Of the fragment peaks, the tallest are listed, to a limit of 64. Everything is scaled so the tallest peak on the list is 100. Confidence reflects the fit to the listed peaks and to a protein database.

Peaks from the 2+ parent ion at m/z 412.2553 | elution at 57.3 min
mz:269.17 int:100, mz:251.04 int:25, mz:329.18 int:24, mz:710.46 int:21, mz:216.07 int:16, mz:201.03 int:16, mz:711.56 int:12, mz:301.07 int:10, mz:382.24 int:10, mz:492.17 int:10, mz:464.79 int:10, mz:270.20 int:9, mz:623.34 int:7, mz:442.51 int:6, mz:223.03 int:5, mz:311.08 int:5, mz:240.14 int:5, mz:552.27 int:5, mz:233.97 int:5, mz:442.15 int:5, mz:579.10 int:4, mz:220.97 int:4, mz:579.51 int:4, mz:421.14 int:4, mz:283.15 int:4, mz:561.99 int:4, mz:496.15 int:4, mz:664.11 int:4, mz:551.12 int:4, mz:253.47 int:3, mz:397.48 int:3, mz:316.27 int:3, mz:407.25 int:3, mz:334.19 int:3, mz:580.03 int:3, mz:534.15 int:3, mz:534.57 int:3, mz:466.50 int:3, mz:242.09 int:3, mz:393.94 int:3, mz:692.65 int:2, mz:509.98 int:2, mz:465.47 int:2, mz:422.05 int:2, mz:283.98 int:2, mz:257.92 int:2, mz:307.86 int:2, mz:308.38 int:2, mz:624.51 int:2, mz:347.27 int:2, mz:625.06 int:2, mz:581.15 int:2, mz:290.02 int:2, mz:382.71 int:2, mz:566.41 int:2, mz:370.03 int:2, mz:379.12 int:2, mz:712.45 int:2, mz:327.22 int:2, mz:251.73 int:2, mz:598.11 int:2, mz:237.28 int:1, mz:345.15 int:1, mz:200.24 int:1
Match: ISGAILHL [almost certain]
Modified residues: none
Elemental formula: C38H66N10O10
Monoisotopic mass: 822.4963 Da
Precursor mass error: -0.4 ppm
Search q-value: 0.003
Order not fixed by the main ion series: G3-A4, H7-L8
Peak identities: y2 269.17; y3 382.24; y6 623.34; y7 710.46; b2 201.03; b4 329.18; b3-H2O 240.14; b4-H2O 311.08; y6 iso1 624.51; y7 iso1 711.56

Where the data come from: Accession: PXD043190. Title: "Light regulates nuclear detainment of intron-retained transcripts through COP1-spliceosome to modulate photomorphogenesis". The material is from Arabidopsis thaliana. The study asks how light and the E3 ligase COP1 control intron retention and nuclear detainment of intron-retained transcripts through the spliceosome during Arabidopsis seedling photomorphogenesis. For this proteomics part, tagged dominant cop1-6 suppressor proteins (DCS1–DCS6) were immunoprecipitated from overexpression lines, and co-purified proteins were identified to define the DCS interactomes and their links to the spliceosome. Cleavage enzyme: trypsin. The peptide ions were fragmented by HCD; the mass spectrometer was Orbitrap Fusion. Fragment tolerance: 0.5 m/z.